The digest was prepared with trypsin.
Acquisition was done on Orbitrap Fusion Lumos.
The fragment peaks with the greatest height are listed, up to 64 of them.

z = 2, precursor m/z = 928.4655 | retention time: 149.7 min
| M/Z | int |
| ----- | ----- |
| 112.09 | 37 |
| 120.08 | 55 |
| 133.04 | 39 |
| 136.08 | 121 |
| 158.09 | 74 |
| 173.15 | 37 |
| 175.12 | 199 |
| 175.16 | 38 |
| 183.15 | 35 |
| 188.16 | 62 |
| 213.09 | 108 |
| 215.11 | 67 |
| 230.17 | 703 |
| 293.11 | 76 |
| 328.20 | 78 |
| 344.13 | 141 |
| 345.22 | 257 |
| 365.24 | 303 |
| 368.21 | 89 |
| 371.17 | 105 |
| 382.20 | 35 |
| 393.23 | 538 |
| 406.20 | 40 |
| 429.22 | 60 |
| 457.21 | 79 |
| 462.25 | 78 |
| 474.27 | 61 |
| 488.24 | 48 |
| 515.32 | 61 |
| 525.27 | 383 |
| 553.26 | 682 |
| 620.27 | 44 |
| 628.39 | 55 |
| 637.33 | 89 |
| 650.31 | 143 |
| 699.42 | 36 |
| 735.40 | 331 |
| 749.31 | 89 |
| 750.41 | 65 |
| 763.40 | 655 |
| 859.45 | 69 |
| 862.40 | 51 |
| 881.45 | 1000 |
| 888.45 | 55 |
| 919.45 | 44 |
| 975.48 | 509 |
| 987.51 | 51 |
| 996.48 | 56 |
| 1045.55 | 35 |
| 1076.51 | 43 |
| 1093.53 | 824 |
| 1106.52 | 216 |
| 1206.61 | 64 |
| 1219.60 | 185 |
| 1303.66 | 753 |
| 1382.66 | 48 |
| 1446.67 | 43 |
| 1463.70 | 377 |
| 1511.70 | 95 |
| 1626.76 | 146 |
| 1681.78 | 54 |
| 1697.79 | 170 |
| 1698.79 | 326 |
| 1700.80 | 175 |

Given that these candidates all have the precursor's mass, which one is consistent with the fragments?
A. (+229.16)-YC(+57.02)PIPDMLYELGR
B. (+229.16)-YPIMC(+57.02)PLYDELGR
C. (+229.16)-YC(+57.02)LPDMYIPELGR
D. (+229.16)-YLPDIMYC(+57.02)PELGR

It's A: (+229.16)-YC(+57.02)PIPDMLYELGR. How many b and y ions does each candidate match? 20 for A, 7 for B, 11 for C and 7 for D.

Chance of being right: 0.99
Explained peaks:
| m/z | ion |
|---|---|
| 175.12 | y1 |
| 345.22 | y3 |
| 474.27 | y4 |
| 637.33 | y5 |
| 750.41 | y6 |
| 881.45 | y7 |
| 996.48 | y8 |
| 1093.53 | y9 |
| 1206.61 | y10 |
| 1303.66 | y11 |
| 1463.70 | y12 |
| 393.23 | b1 |
| 553.26 | b2 |
| 650.31 | b3 |
| 763.40 | b4 |
| 975.48 | b6 |
| 1106.52 | b7 |
| 1219.60 | b8 |
| 1382.66 | b9 |
| 1511.70 | b10 |
| 158.09 | y1-17 |
| 215.11 | y2-17 |
| 328.20 | y3-17 |
| 1076.51 | y9-17 |
| 1446.67 | y12-17 |
| 365.24 | a1 |
| 525.27 | a2 |
| 735.40 | a4 |
| 213.09 | int. PD |
| 293.11 | int. YE |
| 344.13 | int. PDM |
| 371.17 | int. C(+57.02)PI |
| 406.20 | int. LYE |
| 457.21 | int. IPDM |
| 620.27 | int. PDMLY |
| 749.31 | int. PDMLYE |
| 112.09 | imm(R-17) |
| 133.04 | imm(C(cam)) |
| 136.08 | imm(Y) |
| 230.17 | intact tag |